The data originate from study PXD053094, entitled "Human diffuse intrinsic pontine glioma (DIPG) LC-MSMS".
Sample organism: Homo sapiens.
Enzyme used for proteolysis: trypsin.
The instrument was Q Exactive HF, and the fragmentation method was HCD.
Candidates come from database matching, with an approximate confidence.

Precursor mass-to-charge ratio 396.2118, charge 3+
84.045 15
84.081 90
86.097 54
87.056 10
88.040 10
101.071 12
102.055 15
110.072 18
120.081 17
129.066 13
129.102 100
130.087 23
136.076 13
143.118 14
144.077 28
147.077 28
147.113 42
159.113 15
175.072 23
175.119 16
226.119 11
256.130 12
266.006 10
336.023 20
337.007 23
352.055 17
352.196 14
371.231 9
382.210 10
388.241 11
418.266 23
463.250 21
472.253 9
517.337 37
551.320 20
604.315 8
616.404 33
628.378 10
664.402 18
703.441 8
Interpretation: DKEWIRPDK
Chance of being right: 0.99
Mods: none
Calculated monoisotopic mass: 1185.6142 Da
Mass error: -0.5 ppm
Cleavages seen: 4 of 8
Protein's organism: Homo sapiens
Measured neutral mass: 1185.614 Da
Peaks accounted for:
ion	m/z
y1	147.113
y5	628.378
y7^2+	472.253
b7^2+	463.250
y1-18	129.102
y1-17	130.087
b2-18	226.119
a1	88.040
immonium E-18	84.045
immonium K-17	84.081
immonium L/I	86.097
immonium E	102.055